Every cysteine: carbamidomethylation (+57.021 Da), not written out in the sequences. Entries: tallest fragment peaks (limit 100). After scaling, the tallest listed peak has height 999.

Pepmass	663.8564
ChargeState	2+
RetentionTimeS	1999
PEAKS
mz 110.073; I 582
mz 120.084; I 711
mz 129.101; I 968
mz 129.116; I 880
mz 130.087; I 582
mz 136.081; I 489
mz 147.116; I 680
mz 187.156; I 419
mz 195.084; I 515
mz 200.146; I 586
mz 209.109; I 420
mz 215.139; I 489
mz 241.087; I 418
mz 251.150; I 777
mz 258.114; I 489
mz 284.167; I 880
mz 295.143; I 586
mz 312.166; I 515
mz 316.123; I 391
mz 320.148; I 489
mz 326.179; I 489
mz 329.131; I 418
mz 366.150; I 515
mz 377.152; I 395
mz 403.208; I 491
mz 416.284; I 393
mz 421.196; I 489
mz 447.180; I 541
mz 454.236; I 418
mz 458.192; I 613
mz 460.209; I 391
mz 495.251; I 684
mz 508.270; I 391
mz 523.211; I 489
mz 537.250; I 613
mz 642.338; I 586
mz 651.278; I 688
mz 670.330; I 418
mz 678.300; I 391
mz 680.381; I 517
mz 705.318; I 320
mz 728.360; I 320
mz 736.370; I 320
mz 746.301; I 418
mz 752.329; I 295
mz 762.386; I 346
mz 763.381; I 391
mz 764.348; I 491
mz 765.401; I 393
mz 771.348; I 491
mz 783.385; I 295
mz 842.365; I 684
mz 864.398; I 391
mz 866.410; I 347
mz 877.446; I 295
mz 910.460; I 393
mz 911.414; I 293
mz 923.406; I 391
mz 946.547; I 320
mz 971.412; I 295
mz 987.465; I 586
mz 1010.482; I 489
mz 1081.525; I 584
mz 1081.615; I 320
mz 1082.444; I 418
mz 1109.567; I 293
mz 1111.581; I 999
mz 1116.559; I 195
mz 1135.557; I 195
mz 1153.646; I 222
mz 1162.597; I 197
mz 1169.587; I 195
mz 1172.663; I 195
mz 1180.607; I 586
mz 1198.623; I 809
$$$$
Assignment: KSSSTCLFVAVK
Probability correct: 0.99
Mass error: -2.3 ppm; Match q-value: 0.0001; Protein's organism: Mus musculus; Neutral mass: 1325.698 Da
Explained peaks:
  129.101 y1-18
  130.087 y1-17
  416.284 y4
  651.278 b6
  764.348 b7
  911.414 b8
  1010.482 b9
  1081.525 b10
  1111.581 y10
  1162.597 b11-18
  1180.607 b11
  1198.623 y11

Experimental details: Sample organism: Mus musculus. Recorded for this sample: material: testis; genotype: PRSS37-EGFP knock-in heterozygous; extract: anti-GFP immunoprecipitation. Protease used: trypsin. Instrument for these spectra: TripleTOF 5600.